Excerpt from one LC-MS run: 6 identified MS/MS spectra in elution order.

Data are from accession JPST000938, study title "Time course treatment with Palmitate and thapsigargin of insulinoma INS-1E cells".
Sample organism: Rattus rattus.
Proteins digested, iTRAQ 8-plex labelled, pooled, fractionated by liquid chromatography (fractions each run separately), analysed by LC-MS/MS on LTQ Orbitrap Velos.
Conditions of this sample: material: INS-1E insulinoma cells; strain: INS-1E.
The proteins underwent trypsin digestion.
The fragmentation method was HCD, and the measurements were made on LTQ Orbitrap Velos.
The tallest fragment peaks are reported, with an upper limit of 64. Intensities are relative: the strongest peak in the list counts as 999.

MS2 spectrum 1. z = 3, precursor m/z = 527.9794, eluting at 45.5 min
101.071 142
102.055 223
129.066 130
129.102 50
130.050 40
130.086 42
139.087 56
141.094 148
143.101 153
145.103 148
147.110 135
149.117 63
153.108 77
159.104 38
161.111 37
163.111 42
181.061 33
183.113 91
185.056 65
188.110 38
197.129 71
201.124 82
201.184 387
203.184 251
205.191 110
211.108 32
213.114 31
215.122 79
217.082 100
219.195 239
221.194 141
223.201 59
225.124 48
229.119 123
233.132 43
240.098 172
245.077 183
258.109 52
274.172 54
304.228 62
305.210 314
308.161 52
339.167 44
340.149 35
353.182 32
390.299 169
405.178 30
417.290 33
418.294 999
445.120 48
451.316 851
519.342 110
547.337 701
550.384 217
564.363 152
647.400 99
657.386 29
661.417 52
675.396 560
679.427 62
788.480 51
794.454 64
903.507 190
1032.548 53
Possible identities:
- (itraq8)-IEQLDEVK(itraq8) (99%)
Annotation:
m/z 451.316: y(1)
m/z 550.384: y(2)
m/z 679.427: y(3)
m/z 794.454: y(4)
m/z 418.294: b(1)
m/z 547.337: b(2)
m/z 675.396: b(3)
m/z 788.480: b(4)
m/z 903.507: b(5)
m/z 1032.548: b(6)
m/z 661.417: y(3)-H2O
m/z 657.386: b(3)-H2O
m/z 390.299: a(1)
m/z 519.342: a(2)
m/z 647.400: a(3)
m/z 201.124: internal LD-CO
m/z 217.082: internal DE-CO
m/z 229.119: internal LD
m/z 240.098: internal EQ-H2O
m/z 245.077: internal DE
m/z 258.109: internal EQ
m/z 101.071: immonium Q
m/z 102.055: immonium E
m/z 305.210: whole tag

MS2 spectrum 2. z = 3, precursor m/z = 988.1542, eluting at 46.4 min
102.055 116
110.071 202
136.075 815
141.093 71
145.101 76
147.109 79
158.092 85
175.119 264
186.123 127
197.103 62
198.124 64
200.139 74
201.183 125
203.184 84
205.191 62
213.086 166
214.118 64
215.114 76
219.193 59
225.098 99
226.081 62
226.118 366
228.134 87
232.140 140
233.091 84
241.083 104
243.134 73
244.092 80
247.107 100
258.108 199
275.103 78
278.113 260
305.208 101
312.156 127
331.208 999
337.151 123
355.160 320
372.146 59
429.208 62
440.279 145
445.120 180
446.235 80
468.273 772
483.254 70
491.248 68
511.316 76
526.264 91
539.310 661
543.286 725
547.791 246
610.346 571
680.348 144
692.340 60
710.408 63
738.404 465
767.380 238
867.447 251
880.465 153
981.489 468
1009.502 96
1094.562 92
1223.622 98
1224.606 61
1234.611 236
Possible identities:
- (itraq8)-YAAQENLEYNVEPQEISHPDVGR (99%)
Annotation:
m/z 175.119: y(1)
m/z 232.140: y(2)
m/z 331.208: y(3)
m/z 446.235: y(4)
m/z 543.286: y(5)
m/z 680.348: y(6)
m/z 767.380: y(7)
m/z 880.465: y(8)
m/z 1009.502: y(9)
m/z 1234.611: y(11)
m/z 468.273: b(1)
m/z 539.310: b(2)
m/z 610.346: b(3)
m/z 738.404: b(4)
m/z 867.447: b(5)
m/z 981.489: b(6)
m/z 1094.562: b(7)
m/z 1223.622: b(8)
m/z 158.092: y(1)-NH3
m/z 215.114: y(2)-NH3
m/z 429.208: y(4)-NH3
m/z 526.264: y(5)-NH3
m/z 440.279: a(1)
m/z 511.316: a(2)
m/z 710.408: a(4)
m/z 186.123: internal NV-CO
m/z 197.103: internal SH-CO
m/z 198.124: internal PQ-CO
m/z 200.139: internal NL-CO
m/z 213.086: internal PD
m/z 214.118: internal NV
m/z 225.098: internal SH
m/z 226.081: internal EN-H2O
m/z 226.118: internal PQ
m/z 228.134: internal NL
m/z 243.134: internal LE
m/z 244.092: internal EN
m/z 258.108: internal QE
m/z 278.113: internal YN
m/z 312.156: internal PDV
m/z 337.151: internal EPQ-H2O
m/z 355.160: internal EPQ
m/z 372.146: internal QEN
m/z 692.340: internal PQEISH
m/z 102.055: immonium E
m/z 110.071: immonium H
m/z 136.075: immonium Y
m/z 305.208: whole tag
m/z 1224.606: b(8) 13C

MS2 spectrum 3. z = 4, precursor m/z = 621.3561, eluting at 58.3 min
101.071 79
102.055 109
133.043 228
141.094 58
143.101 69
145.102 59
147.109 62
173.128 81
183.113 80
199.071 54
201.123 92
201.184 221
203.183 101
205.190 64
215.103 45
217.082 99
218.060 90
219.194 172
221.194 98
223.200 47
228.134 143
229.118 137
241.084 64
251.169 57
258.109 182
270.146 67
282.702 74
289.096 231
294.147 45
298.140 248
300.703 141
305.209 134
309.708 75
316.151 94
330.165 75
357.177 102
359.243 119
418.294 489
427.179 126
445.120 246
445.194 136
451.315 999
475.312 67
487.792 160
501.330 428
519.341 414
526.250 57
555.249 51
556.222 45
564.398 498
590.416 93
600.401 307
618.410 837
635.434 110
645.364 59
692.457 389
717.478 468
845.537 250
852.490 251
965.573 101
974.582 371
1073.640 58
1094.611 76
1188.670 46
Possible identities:
- (itraq8)-ITVVQEVDTVEIC(cam)GALK(itraq8) (99%)
Annotation:
m/z 451.315: y(1)
m/z 564.398: y(2)
m/z 282.702: y(2)²⁺
m/z 635.434: y(3)
m/z 692.457: y(4)
m/z 852.490: y(5)
m/z 965.573: y(6)
m/z 1094.611: y(7)
m/z 418.294: b(1)
m/z 519.341: b(2)
m/z 618.410: b(3)
m/z 717.478: b(4)
m/z 845.537: b(5)
m/z 974.582: b(6)
m/z 1073.640: b(7)
m/z 1188.670: b(8)
m/z 309.708: y(3)-NH3²⁺
m/z 501.330: b(2)-H2O
m/z 600.401: b(3)-H2O
m/z 590.416: a(3)
m/z 173.128: internal TV-CO
m/z 183.113: internal TV-H2O
m/z 199.071: internal DT-H2O
m/z 201.123: internal TV
m/z 215.103: internal VD
m/z 217.082: internal DT
m/z 218.060: internal C(cam)G
m/z 228.134: internal VQ
m/z 229.118: internal EV
m/z 258.109: internal QE
m/z 289.096: internal C(cam)GA
m/z 298.140: internal VDT-H2O
m/z 316.151: internal VDT
m/z 330.165: internal TVE
m/z 357.177: internal VQE
m/z 445.194: internal EVDT
m/z 101.071: immonium Q
m/z 102.055: immonium E
m/z 133.043: immonium C(cam)
m/z 305.209: whole tag

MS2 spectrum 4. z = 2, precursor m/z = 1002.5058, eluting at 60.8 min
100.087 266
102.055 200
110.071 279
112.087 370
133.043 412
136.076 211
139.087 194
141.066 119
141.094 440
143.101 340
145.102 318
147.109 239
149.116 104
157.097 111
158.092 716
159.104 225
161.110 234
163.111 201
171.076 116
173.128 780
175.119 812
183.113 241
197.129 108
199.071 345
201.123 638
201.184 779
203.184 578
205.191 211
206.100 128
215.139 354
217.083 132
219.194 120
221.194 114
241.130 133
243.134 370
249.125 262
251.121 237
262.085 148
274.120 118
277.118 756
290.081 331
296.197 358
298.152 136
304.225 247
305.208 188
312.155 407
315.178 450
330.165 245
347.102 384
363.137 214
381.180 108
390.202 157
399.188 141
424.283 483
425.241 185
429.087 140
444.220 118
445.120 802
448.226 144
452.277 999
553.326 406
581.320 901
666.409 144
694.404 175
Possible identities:
- (itraq8)-FEILSLESLC(cam)EGM(ox)R (90%)
Annotation:
m/z 175.119: y(1)
m/z 452.277: b(1)
m/z 581.320: b(2)
m/z 694.404: b(3)
m/z 158.092: y(1)-NH3
m/z 315.178: y(3)-CH4SO
m/z 444.220: y(4)-CH4SO
m/z 424.283: a(1)
m/z 553.326: a(2)
m/z 666.409: a(3)
m/z 312.155: internal SLE-H2O
m/z 330.165: internal SLE
m/z 347.102: internal C(cam)EG
m/z 102.055: immonium E
m/z 112.087: immonium R-NH3
m/z 133.043: immonium C(cam)
m/z 305.208: whole tag

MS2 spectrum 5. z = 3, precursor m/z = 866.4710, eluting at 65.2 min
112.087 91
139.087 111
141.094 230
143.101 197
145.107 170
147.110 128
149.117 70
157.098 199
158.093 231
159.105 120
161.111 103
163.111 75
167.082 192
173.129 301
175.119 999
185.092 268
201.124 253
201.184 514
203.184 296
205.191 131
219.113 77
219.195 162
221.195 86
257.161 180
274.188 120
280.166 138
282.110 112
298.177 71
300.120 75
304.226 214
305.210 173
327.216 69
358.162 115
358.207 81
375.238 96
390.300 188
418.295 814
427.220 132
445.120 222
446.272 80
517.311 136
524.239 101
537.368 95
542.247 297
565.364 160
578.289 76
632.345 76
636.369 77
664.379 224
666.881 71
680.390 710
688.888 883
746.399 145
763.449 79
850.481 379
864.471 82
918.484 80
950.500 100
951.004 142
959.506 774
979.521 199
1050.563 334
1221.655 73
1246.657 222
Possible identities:
- (itraq8)-LFDPSLEDIGRAESVFAATVR (90%)
Annotation:
m/z 175.119: y(1)
m/z 274.188: y(2)
m/z 375.238: y(3)
m/z 446.272: y(4)
m/z 517.311: y(5)
m/z 664.379: y(6)
m/z 763.449: y(7)
m/z 850.481: y(8)
m/z 979.521: y(9)
m/z 1050.563: y(10)
m/z 632.345: y(12)²⁺
m/z 688.888: y(13)²⁺
m/z 746.399: y(14)²⁺
m/z 959.506: y(18)²⁺
m/z 418.295: b(1)
m/z 565.364: b(2)
m/z 680.390: b(3)
m/z 864.471: b(5)
m/z 158.093: y(1)-NH3
m/z 257.161: y(2)-NH3
m/z 358.207: y(3)-NH3
m/z 1246.657: y(12)-NH3
m/z 950.500: y(18)-H2O²⁺
m/z 951.004: y(18)-NH3²⁺
m/z 390.300: a(1)
m/z 537.368: a(2)
m/z 157.098: internal PS-CO
m/z 167.082: internal PS-H2O
m/z 173.129: internal SL-CO
m/z 185.092: internal PS
m/z 201.124: internal SL
m/z 219.113: internal FA
m/z 280.166: internal PSL-H2O
m/z 282.110: internal DPS-H2O
m/z 298.177: internal PSL
m/z 300.120: internal DPS
m/z 327.216: internal IGR
m/z 358.162: internal LED
m/z 427.220: internal PSLE
m/z 542.247: internal PSLED
m/z 112.087: immonium R-NH3
m/z 305.210: whole tag

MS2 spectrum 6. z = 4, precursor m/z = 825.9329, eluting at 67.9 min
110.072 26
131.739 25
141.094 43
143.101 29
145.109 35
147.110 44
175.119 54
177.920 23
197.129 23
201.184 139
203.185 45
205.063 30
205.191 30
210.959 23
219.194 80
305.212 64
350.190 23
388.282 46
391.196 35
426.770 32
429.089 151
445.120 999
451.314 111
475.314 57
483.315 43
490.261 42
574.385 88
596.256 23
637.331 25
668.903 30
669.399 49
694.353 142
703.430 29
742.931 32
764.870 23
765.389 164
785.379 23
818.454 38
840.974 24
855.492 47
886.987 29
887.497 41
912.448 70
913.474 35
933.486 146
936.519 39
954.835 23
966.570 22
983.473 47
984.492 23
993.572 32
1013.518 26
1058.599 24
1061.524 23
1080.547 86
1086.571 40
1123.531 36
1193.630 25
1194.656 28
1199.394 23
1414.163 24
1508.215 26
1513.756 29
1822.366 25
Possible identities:
- (itraq8)-GLVEDDFLM(ox)K(itraq8)VLEGM(ox)AFAGFVSER (99%)
Annotation:
m/z 175.119: y(1)
m/z 391.196: y(3)
m/z 490.261: y(4)
m/z 637.331: y(5)
m/z 694.353: y(6)
m/z 765.389: y(7)
m/z 912.448: y(8)
m/z 764.870: y(14)²⁺
m/z 475.314: b(2)
m/z 574.385: b(3)
m/z 703.430: b(4)
m/z 818.454: b(5)
m/z 933.486: b(6)
m/z 1080.547: b(7)
m/z 1193.630: b(8)
m/z 886.987: b(10)²⁺
m/z 936.519: b(11)²⁺
m/z 305.212: whole tag
m/z 887.497: b(10)²⁺ 13C